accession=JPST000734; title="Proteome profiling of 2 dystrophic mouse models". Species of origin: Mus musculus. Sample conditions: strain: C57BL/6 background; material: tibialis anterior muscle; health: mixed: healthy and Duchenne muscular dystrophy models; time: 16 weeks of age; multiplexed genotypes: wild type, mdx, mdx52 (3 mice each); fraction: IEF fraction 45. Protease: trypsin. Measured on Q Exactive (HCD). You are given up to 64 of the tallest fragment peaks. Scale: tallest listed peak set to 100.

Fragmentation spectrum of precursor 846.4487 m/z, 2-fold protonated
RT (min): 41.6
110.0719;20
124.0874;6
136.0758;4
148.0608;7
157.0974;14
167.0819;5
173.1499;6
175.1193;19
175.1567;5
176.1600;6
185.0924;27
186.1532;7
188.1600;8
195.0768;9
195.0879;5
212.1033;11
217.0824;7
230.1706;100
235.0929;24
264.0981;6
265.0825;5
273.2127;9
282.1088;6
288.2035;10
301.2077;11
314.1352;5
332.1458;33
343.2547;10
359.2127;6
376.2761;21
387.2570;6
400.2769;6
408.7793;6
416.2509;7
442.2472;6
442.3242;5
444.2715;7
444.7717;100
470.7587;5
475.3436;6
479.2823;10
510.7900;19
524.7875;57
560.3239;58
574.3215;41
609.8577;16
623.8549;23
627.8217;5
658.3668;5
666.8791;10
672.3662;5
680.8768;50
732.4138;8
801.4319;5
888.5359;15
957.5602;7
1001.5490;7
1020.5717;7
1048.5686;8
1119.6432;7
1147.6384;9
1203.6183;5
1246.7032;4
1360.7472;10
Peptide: [+229.1629]-WK[+229.1629]DC[+57.0215]VVNPSE
Assignment confidence: 99%
Modifications: a TMT 6/10/11-plex tag on the N-terminus, a TMT 6/10/11-plex tag on K2 and carbamidomethylation on C4 | Calculated mass: 1690.8754 Da | Intensity explained: 38% | Backbone bonds with an ion: 8 of 9 | Source protein: Threonine synthase-like 2 (Thnsl2, Q80W22) | Residues: 474-483 | Species: Mus musculus | Residues the ladder does not order: K2-D3
Peak identities:
y1: 148.0608
y2: 235.0929
y3: 332.1458
b1: 416.2509
b3: 888.5359
b4: 1048.5686
b5: 1147.6384
b5^2: 574.3215
b6: 1246.7032
b6^2: 623.8549
b7: 1360.7472
b7^2: 680.8768
y2-H2O: 217.0824
y3-H2O: 314.1352
b7-NH3^2: 672.3662
a4: 1020.5717
a5: 1119.6432
intact tag: 230.1706